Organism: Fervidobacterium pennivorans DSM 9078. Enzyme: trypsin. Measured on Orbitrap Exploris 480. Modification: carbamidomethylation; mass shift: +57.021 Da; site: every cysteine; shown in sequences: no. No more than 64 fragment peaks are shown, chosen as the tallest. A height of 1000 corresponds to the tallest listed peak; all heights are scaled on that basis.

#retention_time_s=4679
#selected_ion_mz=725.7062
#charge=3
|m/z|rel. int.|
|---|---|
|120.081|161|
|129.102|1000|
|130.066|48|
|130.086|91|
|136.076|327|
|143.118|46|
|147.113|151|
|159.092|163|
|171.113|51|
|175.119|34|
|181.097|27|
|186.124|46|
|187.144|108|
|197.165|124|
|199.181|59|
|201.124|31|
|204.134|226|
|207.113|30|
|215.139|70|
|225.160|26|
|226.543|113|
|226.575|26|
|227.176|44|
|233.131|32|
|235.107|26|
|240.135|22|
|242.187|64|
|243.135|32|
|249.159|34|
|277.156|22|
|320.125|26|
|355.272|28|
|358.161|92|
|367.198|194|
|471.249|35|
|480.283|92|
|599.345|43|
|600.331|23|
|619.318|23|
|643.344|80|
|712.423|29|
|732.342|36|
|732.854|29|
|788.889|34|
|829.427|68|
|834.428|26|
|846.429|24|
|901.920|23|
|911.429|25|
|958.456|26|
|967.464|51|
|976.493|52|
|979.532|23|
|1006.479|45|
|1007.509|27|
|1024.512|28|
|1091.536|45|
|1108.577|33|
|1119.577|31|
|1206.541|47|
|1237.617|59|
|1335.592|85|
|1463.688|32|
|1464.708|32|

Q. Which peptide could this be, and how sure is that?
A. KIIEDLKEDDFWYLYGK (0.99)

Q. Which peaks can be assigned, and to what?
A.
- y1, 147.113
- y2, 204.134
- y3, 367.198
- y4, 480.283
- y5, 643.344
- y6, 829.427
- y7, 976.493
- y9, 1206.541
- y10, 1335.592
- y11, 1463.688
- y11^2, 732.342
- y12^2, 788.889
- y15^2, 967.464
- b2, 242.187
- b3, 355.272
- b5, 599.345
- b6, 712.423
- y1-H2O, 129.102
- y1-NH3, 130.086
- y2-H2O, 186.124
- y14-H2O^2, 901.920
- y15-H2O^2, 958.456
- b2-NH3, 225.160
- b16-NH3^2, 1006.479
- internal II-CO, 199.181
- internal IE-CO, 215.139
- internal II, 227.176
- internal IE, 243.135
- internal YL-CO, 249.159
- internal YL, 277.156
- internal IED, 358.161
- immonium F, 120.081
- immonium Y, 136.076
- immonium W, 159.092